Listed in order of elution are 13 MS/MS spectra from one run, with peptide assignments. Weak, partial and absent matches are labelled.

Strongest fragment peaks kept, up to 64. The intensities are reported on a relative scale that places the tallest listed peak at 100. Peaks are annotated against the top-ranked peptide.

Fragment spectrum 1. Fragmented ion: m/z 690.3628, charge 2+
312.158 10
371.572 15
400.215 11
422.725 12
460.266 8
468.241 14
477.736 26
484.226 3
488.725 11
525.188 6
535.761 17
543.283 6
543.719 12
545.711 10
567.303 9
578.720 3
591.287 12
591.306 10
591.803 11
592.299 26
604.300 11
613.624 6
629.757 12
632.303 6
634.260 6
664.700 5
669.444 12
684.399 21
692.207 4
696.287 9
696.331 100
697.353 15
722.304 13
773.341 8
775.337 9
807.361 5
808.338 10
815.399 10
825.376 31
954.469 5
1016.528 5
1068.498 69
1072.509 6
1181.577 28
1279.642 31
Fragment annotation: 696.331 = y6 | 825.376 = y7 +E | 1068.498 = y9 +DK | 1181.577 = y10 +L | 591.287 = y10²⁺ | 684.399 = b6 | 807.361 = y7-H2O | 808.338 = y7-NH3 | 468.241 = y8-H2O²⁺
Match: VVLDKEGYETAR
How sure: 90%

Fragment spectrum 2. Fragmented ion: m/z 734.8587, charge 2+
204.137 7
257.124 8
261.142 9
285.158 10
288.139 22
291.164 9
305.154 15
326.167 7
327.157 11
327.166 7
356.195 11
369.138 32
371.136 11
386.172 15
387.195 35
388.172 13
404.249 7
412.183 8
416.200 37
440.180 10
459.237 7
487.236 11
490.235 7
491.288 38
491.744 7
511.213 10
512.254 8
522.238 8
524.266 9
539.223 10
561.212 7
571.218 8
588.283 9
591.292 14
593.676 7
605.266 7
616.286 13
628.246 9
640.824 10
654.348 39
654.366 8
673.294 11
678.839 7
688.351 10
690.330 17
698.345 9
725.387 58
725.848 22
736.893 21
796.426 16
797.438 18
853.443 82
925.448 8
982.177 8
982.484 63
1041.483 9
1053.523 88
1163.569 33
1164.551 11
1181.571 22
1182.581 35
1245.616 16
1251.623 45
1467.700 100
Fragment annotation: 204.137 = y2 +GK | 291.164 = y3 +S | 404.249 = y4 +L | 491.288 = y5 +S | 654.348 = y6 +Y | 725.387 = y7 +A | 796.426 = y8 +A | 853.443 = y9 +G | 982.484 = y10 +E | 491.744 = y10²⁺ | 1053.523 = y11 +A | 1181.571 = y12 +Q | 591.292 = y12²⁺ | 640.824 = y13²⁺ +V | 288.139 = b3 +MGV | 416.200 = b4 +Q | 487.236 = b5 +A | 616.286 = b6 +E | 673.294 = b7 +G | 1163.569 = y12-H2O | 1164.551 = y12-NH3 | 459.237 = a5 | 588.283 = a6 | 725.848 = prec-H2O²⁺ | 285.158 = internal-GVQ | 356.195 = internal-GVQA
Match: MGVQAEGAAYSLSGK
How sure: 99%

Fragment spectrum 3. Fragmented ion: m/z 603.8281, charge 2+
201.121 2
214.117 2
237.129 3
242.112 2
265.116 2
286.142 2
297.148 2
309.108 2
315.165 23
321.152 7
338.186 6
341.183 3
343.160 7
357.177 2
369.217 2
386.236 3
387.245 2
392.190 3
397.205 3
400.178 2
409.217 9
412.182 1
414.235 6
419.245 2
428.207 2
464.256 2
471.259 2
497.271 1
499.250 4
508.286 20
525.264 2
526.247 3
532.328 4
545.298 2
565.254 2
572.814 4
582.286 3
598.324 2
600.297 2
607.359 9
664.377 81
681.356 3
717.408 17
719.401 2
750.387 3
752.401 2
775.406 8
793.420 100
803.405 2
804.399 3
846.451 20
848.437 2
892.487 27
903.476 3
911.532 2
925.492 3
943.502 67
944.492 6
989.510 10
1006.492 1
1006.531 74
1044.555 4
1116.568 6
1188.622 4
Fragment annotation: 338.186 = y2 +YR | 409.217 = y3 +A | 508.286 = y4 +V | 607.359 = y5 +V | 664.377 = y6 +G | 793.420 = y7 +E | 892.487 = y8 +V | 1006.531 = y9 +N | 201.121 = b2 +TV | 315.165 = b3 +N | 414.235 = b4 +V | 600.297 = b6 +EG | 321.152 = y2-NH3 | 392.190 = y3-NH3 | 775.406 = y7-H2O | 989.510 = y9-NH3 | 397.205 = b4-NH3 | 525.264 = b5-H2O | 526.247 = b5-NH3 | 582.286 = b6-H2O | 681.356 = b7-H2O | 386.236 = a4 | 214.117 = internal-VN | 286.142 = internal-VEG | 343.160 = internal-NVE
Match: TVNVEGVVAYR
How sure: 99%
Probably co-isolated: YTPEGGAIMLR, 2+, precursor 604.31. Ions: 265.116 = b2 | 419.245 = y3 | 532.328 = y4 | 717.408 = y7 | 846.451 = y8 | 943.502 = y9 | 1044.555 = y10

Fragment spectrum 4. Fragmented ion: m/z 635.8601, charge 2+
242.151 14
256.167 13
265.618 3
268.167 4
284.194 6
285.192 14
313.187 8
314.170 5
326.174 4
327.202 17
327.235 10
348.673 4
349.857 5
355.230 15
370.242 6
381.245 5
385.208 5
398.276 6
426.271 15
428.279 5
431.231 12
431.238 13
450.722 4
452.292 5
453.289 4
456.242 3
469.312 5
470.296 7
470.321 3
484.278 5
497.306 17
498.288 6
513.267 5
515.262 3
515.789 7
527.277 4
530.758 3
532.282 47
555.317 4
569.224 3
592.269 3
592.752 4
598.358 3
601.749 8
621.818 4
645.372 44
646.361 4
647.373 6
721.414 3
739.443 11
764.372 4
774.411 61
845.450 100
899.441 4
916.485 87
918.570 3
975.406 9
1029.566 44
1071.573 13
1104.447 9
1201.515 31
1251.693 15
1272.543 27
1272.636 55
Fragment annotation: 431.238 = y4 | 532.282 = y5 +T | 645.372 = y6 +I | 774.411 = y7 +E | 845.450 = y8 +A | 916.485 = y9 +A | 1029.566 = y10 +L | 242.151 = b3 +AAV | 355.230 = b4 +L | 426.271 = b5 +A | 497.306 = b6 +A | 739.443 = b8 +EI | 515.262 = y5-NH3 | 899.441 = y9-NH3 | 721.414 = b8-H2O | 398.276 = a5 | 469.312 = a6 | 256.167 = internal-LAA | 314.170 = internal-AEI | 385.208 = internal-LAAE
Match: AAVLAAEITGQAR
How sure: 99%

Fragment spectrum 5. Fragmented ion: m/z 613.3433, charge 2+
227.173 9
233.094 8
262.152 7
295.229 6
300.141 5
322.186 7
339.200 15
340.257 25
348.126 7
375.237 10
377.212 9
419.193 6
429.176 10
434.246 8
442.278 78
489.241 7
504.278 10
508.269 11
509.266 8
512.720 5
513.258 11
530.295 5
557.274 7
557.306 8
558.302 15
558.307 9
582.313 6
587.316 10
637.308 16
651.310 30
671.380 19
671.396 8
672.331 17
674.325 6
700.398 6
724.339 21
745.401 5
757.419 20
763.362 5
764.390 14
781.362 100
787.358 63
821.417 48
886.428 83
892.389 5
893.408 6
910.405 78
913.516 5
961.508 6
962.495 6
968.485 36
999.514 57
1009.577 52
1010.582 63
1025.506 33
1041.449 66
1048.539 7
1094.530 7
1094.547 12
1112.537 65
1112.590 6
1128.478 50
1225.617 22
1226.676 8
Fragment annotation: 442.278 = y4 | 557.306 = y5 +D | 672.331 = y6 +D | 787.358 = y7 +D | 886.428 = y8 +V | 999.514 = y9 +I | 1112.590 = y10 +L | 227.173 = b2 +IL | 340.257 = b3 +I
Match: ILIVDDDPGIR
How sure: 99%
Probably co-isolated: VSMEGSEWFR, 2+, precursor 614.28. Ions: 322.186 = y2 | 508.269 = y3 | 637.308 = y4 | 724.339 = y5 | 781.362 = y6 | 910.405 = y7 | 1041.449 = y8 | 1128.478 = y9

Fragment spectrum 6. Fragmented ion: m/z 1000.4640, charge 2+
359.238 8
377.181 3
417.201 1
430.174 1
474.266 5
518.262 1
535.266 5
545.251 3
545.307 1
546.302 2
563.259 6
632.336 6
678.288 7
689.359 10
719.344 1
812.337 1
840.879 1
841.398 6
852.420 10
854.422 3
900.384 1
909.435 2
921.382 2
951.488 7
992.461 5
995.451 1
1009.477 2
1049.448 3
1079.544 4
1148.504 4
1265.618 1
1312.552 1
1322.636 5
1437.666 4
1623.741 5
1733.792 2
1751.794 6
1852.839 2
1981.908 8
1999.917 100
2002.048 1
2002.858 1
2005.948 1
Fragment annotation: 359.238 = y3 +IAR | 474.266 = y4 +D | 545.307 = y5 +A | 632.336 = y6 +S | 689.359 = y7 +G | 852.420 = y8 +Y | 951.488 = y9 +V | 1079.544 = y10 +Q | 1265.618 = y12 +GE | 1322.636 = y13 +G | 1437.666 = y14 +D | 719.344 = y14²⁺ | 1623.741 = y15 +W | 840.879 = y16²⁺ +G | 1751.794 = y17 +A | 1852.839 = y18 +T | 377.181 = b4 | 563.259 = b5 +W | 678.288 = b6 +D | 921.382 = b9 +GGE | 1049.448 = b10 +Q | 1148.504 = b11 +V | 1733.792 = y17-H2O | 545.251 = b5-H2O | 535.266 = a5 | 1999.917 = prec | 430.174 = internal-AGWD
Match: FTAGWDGGEQVYGSADIAR
How sure: 99%

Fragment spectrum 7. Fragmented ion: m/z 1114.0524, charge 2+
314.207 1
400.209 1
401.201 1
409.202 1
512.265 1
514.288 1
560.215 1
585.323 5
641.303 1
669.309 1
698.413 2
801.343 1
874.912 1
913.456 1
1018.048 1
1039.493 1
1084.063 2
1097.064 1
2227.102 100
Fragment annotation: 401.201 = b4 | 514.288 = b5 +L | 585.323 = b6 +A | 698.413 = b7 +L | 2227.102 = prec
Match: AETVLALPM(ox)HPYLGAEDQQK
How sure: 60%

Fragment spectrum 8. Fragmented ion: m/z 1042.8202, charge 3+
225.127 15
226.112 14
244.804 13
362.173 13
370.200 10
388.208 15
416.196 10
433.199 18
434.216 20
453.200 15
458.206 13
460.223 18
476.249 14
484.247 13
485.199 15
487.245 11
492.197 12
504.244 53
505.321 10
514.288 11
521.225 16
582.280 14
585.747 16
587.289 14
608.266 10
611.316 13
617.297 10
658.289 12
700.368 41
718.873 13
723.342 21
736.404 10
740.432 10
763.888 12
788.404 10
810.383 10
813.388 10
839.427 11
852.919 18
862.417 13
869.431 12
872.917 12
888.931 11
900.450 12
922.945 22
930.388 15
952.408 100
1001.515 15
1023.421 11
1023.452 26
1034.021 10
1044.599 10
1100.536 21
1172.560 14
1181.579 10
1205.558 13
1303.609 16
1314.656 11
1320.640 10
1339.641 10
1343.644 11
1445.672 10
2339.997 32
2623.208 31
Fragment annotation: 723.342 = y6 | 362.173 = y6²⁺ | 952.408 = y9 +GGD | 1023.452 = y10 +A | 585.747 = y11²⁺ +M(ox) | 813.388 = y15²⁺ | 2623.208 = y27 | 504.244 = b5 | 700.368 = b7 +PV | 1100.536 = b12 | 1303.609 = y27-NH3²⁺ | 1445.672 = y30-H2O²⁺ | 1339.641 = b15-H2O | 476.249 = a5
Match: AFVDAPVSGGQAGAESGQLTIM(ox)AGGDQAAYDR
How sure: 90%

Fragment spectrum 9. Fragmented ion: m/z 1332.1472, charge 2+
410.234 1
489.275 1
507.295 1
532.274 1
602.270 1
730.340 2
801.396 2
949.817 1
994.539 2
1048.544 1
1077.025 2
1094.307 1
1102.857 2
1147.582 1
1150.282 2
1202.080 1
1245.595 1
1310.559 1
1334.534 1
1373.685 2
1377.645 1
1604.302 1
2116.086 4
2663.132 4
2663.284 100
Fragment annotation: 532.274 = y4 | 1377.645 = y12 | 801.396 = b8 | 1373.685 = b14 | 1245.595 = y23-NH3²⁺ | 2663.284 = prec
Match: GVTVNC(cam)VAPGFIASPM(ox)TDALNEQQK
How sure: 60%

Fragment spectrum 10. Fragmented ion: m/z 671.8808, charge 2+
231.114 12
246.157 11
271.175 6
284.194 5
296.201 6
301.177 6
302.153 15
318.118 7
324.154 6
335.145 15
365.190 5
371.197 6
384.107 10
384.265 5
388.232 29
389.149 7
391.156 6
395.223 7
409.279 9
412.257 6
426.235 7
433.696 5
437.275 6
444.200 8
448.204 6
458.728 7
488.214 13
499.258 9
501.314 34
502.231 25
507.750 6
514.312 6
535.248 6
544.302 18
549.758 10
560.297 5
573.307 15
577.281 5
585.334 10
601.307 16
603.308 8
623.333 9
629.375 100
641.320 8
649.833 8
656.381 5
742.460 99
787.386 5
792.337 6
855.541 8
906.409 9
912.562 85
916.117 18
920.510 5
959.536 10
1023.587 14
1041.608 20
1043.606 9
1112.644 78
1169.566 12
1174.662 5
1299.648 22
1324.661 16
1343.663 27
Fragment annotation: 246.157 = y2 +AR | 388.232 = y4 +AA | 501.314 = y5 +I | 629.375 = y6 +Q | 742.460 = y7 +I | 855.541 = y8 +L | 912.562 = y9 +G | 1041.608 = y10 +E | 1112.644 = y11 +A | 231.114 = b2 +VM | 302.153 = b3 +A | 488.214 = b5 +EG | 601.307 = b6 +L | 1023.587 = y10-H2O | 573.307 = a6 | 389.149 = internal-MAEG | 412.257 = internal-GLIQ
Match: VMAEGLIQIAAAR
How sure: 99%

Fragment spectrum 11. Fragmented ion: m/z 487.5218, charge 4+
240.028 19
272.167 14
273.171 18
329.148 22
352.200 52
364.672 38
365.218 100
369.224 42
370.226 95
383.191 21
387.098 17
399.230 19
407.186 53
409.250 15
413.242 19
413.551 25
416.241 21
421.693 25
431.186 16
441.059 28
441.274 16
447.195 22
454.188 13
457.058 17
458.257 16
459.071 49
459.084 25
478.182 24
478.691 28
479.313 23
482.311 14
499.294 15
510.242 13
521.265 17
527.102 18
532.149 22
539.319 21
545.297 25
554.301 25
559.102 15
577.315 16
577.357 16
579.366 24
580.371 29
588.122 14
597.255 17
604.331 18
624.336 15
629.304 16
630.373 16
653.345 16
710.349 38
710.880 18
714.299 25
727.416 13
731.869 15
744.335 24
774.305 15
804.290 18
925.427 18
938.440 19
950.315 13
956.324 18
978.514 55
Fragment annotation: 272.167 = y2 +PR | 369.224 = y3 +P | 482.311 = y4 +L | 579.366 = y5 +P | 978.514 = y8 +HDF | 604.331 = y10²⁺ +TK | 413.242 = b4 | 352.200 = y3-NH3 | 653.345 = y11-NH3²⁺ | 545.297 = b10-NH3²⁺
Match: ALLDVLDTKHDFPLPPR
How sure: 90%

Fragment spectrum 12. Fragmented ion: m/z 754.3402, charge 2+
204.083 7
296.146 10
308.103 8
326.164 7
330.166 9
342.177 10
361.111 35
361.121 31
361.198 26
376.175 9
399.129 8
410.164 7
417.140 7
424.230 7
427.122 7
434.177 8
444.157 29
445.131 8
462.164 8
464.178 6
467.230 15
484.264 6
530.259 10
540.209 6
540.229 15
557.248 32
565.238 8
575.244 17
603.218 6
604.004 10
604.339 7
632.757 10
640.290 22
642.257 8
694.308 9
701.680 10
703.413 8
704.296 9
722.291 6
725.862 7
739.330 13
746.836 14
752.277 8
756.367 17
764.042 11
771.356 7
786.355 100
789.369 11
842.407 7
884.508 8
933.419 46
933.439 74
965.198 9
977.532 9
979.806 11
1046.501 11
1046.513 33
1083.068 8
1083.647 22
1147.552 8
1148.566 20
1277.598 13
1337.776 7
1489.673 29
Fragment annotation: 361.198 = y2 +WR | 786.355 = y5 +FDY | 933.419 = y6 +F | 1046.513 = y7 +L | 1147.552 = y8 +T | 361.121 = b3 +C(cam)AE | 462.164 = b4 +T | 575.244 = b5 +L | 444.157 = b4-H2O | 557.248 = b5-H2O | 704.296 = b6-H2O | 204.083 = a2
Match: C(cam)AETLFFDYWR
How sure: 99%

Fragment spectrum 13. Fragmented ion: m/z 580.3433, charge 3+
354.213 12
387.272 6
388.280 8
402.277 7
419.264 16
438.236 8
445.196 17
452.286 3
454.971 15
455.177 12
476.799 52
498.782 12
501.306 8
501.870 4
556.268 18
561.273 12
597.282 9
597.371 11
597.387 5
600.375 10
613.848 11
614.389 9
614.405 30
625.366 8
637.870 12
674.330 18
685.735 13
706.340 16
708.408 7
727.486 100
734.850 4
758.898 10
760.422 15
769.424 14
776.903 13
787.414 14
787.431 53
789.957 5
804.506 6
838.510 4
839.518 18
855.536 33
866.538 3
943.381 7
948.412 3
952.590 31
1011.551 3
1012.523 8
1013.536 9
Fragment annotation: 387.272 = y3 +VLR | 501.306 = y4 +N | 614.405 = y5 +L | 727.486 = y6 +L | 855.536 = y7 +Q | 952.590 = y8 +P | 476.799 = y8²⁺ | 674.330 = b6 | 787.414 = b7 +L | 1012.523 = b9 +PQ | 597.371 = y5-NH3 | 838.510 = y7-NH3 | 452.286 = internal-LPQL
Match: KTSIDELPQLLNVLR
How sure: 80%
Close rivals: KTSIDELPQLLNVIR (20%)
These differ only by I and L, which have the same mass.

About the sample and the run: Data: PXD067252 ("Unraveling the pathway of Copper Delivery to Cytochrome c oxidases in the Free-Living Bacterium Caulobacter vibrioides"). Sample species: Caulobacter vibrioides NA1000. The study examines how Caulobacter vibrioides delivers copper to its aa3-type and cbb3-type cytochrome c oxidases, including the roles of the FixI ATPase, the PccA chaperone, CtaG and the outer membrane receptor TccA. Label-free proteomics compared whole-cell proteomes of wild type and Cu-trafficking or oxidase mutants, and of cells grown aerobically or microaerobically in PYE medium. Experimental condition: strain: NA1000; material: whole cells. Digestion: trypsin. Tandem mass spectra were obtained on timsTOF Pro.